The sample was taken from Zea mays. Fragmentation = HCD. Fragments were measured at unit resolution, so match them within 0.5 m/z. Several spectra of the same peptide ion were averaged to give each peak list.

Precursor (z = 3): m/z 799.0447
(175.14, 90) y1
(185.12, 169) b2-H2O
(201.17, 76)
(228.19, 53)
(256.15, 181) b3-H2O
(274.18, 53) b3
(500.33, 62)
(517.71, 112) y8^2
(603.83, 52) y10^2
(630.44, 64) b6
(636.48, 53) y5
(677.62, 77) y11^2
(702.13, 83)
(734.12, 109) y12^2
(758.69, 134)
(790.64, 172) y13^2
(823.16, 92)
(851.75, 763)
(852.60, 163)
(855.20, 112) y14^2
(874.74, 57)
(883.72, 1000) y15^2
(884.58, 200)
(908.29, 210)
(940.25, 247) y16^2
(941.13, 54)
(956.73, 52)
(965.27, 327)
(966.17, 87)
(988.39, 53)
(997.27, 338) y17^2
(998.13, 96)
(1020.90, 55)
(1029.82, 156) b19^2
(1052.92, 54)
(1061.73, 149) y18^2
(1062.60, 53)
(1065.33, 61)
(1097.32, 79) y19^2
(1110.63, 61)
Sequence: DSAENLGELLM[Oxidation]GDRIENSPYR
Probability: 99%
Modified residues: oxidation on M11
Molecular formula: C99H159N29O38S
Calculated monoisotopic mass: 2394.1122 Da
Backbone bonds with an ion: 14 of 20